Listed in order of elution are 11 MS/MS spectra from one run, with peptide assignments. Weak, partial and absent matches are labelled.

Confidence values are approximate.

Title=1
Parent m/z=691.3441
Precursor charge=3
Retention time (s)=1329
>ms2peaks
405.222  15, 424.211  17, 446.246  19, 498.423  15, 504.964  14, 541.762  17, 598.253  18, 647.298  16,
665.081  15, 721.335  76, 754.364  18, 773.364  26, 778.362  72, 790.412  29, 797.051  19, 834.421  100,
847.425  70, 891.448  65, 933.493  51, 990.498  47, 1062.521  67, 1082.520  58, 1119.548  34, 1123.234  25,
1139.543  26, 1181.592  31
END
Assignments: 778.362 y_6, 891.448 y_7 +L, 990.498 y_8 +V, 1119.548 y_9 +E, 834.421 y_14²⁺, 790.412 b_7, 1082.520 b_9 +YE, 541.762 b_9²⁺, 1181.592 b_10 +V
Top candidate: FKEISNAYEVLSDDEK[Carbamidomethyl]K
Estimated probability: 20%
Competing matches: FKEISNAYEVLSDDE[Carbamidomethyl]KK - 5%; anything else - 75%
The site of the modification is ambiguous.

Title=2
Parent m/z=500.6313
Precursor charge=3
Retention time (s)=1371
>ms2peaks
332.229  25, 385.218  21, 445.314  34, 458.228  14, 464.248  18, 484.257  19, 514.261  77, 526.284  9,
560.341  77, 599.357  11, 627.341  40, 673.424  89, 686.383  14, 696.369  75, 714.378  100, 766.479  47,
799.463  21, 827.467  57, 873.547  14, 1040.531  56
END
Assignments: 332.229 y_2 +K[Carbamidomethyl]K, 445.314 y_3 +L, 560.341 y_4 +D, 673.424 y_5 +I, 873.547 y_7 +SI, 385.218 b_3 +RLD, 514.261 b_4 +E, 627.341 b_5 +L, 714.378 b_6 +S, 827.467 b_7 +I, 696.369 b_6-H2O, 686.383 a_6, 799.463 a_7
Top candidate: RLDELSIIDLK[Carbamidomethyl]K
Estimated probability: 70%
Competing matches: RLDELSIIDLKK[Carbamidomethyl] - 5%; anything else - 25%
The site of the modification is ambiguous.

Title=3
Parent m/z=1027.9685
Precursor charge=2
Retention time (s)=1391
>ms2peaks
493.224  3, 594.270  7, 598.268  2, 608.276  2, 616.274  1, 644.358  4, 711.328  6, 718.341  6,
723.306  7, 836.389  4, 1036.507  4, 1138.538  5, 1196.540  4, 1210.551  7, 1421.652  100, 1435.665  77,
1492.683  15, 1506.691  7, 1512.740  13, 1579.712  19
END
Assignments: none made
Top candidate: unknown

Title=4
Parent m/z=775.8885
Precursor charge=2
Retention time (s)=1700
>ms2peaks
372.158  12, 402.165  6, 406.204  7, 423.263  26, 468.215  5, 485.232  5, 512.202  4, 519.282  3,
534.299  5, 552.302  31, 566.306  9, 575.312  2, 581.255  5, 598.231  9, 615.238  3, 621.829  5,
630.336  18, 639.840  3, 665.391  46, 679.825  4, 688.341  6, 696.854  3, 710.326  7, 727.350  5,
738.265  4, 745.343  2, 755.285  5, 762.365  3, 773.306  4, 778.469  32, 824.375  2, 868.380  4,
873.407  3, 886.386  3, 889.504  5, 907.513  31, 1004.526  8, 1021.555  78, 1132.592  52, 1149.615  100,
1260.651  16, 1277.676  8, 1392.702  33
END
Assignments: 423.263 y_3 +YLK, 552.302 y_4 +E, 665.391 y_5 +L, 778.469 y_6 +I, 907.513 y_7 +E, 1021.555 y_8 +N, 1149.615 y_9 +Q, 575.312 y_9²⁺, 1277.676 y_10 +Q, 1392.702 y_11 +N[Deamidated], 696.854 y_11²⁺, 402.165 b_4, 773.306 b_7 +QNE, 886.386 b_8 +I, 534.299 y_4-H2O, 889.504 y_7-H2O, 1004.526 y_8-NH3, 1132.592 y_9-NH3, 566.306 y_9-H2O²⁺, 1260.651 y_10-NH3, 630.336 y_10-H2O²⁺, 688.341 y_11-NH3²⁺, 868.380 b_8-H2O, 485.232 internal-QNEI, 519.282 internal-ILEY
Top candidate: SAN[Deamidated]QQNEILEYLK
Estimated probability: 98%
Formula: C67H107N17O25 | Share of listed intensity explained: 86%

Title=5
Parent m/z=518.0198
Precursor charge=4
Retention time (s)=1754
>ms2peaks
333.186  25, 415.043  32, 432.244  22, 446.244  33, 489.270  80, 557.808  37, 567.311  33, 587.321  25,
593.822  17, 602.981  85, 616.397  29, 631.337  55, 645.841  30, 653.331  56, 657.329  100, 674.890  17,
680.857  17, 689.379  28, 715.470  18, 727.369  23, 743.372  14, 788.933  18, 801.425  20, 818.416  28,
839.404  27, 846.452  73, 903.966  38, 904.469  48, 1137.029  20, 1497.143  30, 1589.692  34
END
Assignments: 432.244 y_3 +VE[Carbamidomethyl]K, 489.270 y_4 +G, 689.379 y_6 +SL, 818.416 y_7 +E, 674.890 y_11²⁺, 788.933 y_13²⁺ +EV, 846.452 y_14²⁺ +D, 903.966 y_15²⁺ +D, 602.981 y_15³⁺, 657.329 y_16³⁺ +Y, 904.469 y_15²⁺+i
Top candidate: VYDDEVRKFVESLGVE[Carbamidomethyl]K
Estimated probability: 55%
Competing matches: VYDDEVRKFVESLGVEK[Carbamidomethyl] - 15%; anything else - 30%
The site of the modification is ambiguous.

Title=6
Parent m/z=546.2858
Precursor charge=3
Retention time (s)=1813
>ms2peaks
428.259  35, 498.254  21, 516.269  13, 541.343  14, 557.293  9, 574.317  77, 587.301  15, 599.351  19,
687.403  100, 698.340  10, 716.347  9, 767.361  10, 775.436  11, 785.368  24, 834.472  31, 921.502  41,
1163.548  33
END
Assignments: 574.317 y_5, 687.403 y_6 +L, 834.472 y_7 +F, 921.502 y_8 +S, 516.269 b_5, 587.301 b_6 +A, 716.347 b_7 +E, 557.293 y_5-NH3, 498.254 b_5-H2O, 698.340 b_7-H2O, 785.368 b_8-H2O
Top candidate: TLTAEAESFLKEGIQ
Estimated probability: 90%
Formula: C72H117N17O26 | Share of listed intensity explained: 74%

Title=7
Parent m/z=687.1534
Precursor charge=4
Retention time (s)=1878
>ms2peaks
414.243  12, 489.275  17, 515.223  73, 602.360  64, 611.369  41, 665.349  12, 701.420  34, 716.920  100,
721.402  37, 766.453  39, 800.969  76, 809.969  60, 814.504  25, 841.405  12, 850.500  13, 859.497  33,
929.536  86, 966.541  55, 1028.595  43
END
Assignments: 489.275 y_4, 602.360 y_5 +I, 701.420 y_6 +V, 814.504 y_7 +L, 929.536 y_8 +D, 1028.595 y_9 +V, 611.369 b_12²⁺, 716.920 b_14²⁺ +PN, 766.453 b_15²⁺ +V, 809.969 b_16²⁺ +S, 859.497 b_17²⁺ +V, 966.541 b_19²⁺ +VD, 800.969 b_16-H2O²⁺, 850.500 b_17-H2O²⁺
Top candidate: GKLN[Deamidated]GIALRVPTPNVSVVDLVINVEK
Estimated probability: 80%
Competing matches: anything else - 20%

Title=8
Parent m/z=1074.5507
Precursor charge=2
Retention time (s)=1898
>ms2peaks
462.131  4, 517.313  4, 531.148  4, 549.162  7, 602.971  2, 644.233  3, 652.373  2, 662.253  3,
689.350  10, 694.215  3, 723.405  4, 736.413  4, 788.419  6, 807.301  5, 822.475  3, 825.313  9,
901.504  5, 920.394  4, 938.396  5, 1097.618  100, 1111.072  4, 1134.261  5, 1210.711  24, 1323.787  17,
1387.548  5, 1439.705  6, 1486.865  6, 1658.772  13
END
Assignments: none made
Top candidate: unknown

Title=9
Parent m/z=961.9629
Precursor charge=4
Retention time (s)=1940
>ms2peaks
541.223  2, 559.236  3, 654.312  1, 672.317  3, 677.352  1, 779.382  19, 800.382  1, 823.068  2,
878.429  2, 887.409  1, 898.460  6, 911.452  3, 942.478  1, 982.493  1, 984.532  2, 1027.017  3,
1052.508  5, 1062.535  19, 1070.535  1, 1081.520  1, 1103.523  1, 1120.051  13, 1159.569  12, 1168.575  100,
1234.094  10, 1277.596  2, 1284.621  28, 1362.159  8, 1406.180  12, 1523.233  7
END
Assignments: 677.352 y_6, 911.452 y_8 +SF, 982.493 y_9 +A, 1168.575 y_10 +W, 898.460 y_15²⁺, 1027.017 y_17²⁺ +EQ, 1062.535 y_18²⁺ +A, 1120.051 y_19²⁺ +N[Deamidated], 779.382 y_20³⁺ +P, 1234.094 y_21²⁺ +M, 823.068 y_21³⁺, 1284.621 y_22²⁺ +T, 1406.180 y_25²⁺ +SGV, 1523.233 y_27²⁺ +SF, 559.236 b_6, 672.317 b_7 +L, 800.382 b_8 +Q, 887.409 b_9 +S, 1277.596 b_13, 1159.569 y_20-H2O²⁺, 541.223 b_6-H2O, 654.312 b_7-H2O
Top candidate: SAAEEALQSFSGVTMPN[Deamidated]AEQPFRLNWASFSTGEKR
Estimated probability: 90%
Formula: C168H254N46O56S | Share of listed intensity explained: 92%

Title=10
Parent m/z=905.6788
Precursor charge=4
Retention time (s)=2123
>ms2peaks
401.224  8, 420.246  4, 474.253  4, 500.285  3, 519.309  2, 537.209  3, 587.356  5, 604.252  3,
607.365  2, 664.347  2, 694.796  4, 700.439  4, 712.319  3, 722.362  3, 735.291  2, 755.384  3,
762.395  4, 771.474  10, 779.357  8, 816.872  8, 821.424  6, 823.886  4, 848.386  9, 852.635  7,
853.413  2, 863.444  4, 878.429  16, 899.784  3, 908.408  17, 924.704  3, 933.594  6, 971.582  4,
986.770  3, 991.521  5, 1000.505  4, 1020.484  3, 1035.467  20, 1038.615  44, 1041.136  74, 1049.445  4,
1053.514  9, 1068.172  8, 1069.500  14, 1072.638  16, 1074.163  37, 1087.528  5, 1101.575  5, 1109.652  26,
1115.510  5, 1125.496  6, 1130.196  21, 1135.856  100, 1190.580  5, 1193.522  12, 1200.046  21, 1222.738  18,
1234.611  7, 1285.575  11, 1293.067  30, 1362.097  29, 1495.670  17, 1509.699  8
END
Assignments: none made
Top candidate: no peptide assigned

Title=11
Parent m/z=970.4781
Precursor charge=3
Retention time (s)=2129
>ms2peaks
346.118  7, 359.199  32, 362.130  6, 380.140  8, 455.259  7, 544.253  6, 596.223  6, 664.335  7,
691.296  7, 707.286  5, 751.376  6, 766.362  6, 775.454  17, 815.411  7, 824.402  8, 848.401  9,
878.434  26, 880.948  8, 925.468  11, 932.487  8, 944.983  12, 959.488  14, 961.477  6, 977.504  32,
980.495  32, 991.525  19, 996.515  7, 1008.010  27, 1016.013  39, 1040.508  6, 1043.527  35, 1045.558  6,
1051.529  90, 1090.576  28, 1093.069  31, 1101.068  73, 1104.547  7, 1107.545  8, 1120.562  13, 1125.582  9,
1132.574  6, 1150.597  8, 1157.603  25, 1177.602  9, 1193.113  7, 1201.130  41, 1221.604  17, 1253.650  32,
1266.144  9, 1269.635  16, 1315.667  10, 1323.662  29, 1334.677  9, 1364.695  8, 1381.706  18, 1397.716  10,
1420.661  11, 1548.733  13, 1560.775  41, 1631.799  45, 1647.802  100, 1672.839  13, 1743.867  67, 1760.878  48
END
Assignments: none made
Top candidate: no reliable match

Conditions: Organism(s): Arabidopsis thaliana. In vivo substrate trapping of the chloroplast chaperone CLPC1 in Arabidopsis thaliana. Rosette leaf extracts from plants expressing STREPII-tagged CLPC1 wild type or a Walker B trap mutant were affinity purified and analysed by gel-slice LC-MS/MS to find enriched interactors. The sample: material: rosette leaf, StrepTactin affinity eluate. Protease used: trypsin. The mass spectrometer used for acquisition was Q Exactive.